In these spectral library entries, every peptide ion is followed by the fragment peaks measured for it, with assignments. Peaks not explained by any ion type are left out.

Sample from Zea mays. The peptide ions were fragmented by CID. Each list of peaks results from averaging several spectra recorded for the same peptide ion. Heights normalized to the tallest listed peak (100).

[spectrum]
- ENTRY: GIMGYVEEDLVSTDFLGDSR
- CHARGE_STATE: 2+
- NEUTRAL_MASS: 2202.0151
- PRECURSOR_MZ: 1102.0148
Ion m/z    I(rel)     ion
--------------------------------
262.147    8          y2
359.168    9          b4
377.174    6          y3
434.191    33         y4
494.235    20         a5
522.229    24         b5
547.275    20         y5
593.302    15         a6
621.296    40         b6
694.341    19         y6
722.341    7          a7
750.337    26         b7
809.367    24         y7
879.380    19         b8
910.414    31         y8
951.427    11         y17++
994.406    16         b9
997.444    100        y9
1016.945   15         y18++
1079.497   4          y10-NH3
1092.995   16         prec-H2O++
1096.512   33         y10
1107.485   22         b10
1206.554   30         b11
1209.589   12         y11
1324.621   9          y12
1453.663   6          y13
1582.710   7          y14
Confidence: high, 99%

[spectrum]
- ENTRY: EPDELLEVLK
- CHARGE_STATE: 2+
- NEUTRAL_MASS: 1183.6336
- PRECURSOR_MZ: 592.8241
Ion m/z    I(rel)     ion
--------------------------------
209.089    6          b2-H2O
245.072    17         DE internal
260.193    9          y2
324.114    17         b3-H2O
358.157    8          DEL internal
359.258    15         y3
453.154    49         b4-H2O
470.288    8          y4-H2O
488.299    57         y4
519.294    6          y9-H2O++
528.295    27         y9++
566.238    36         b5-H2O
601.383    100        y5
679.321    20         b6-H2O
697.336    5          b6
714.465    74         y6
808.363    8          b7-H2O
825.497    16         y7-H2O
843.508    25         y7
940.523    17         y8-H2O
958.532    48         y8
1055.585   4          y9
Confidence: high, 99%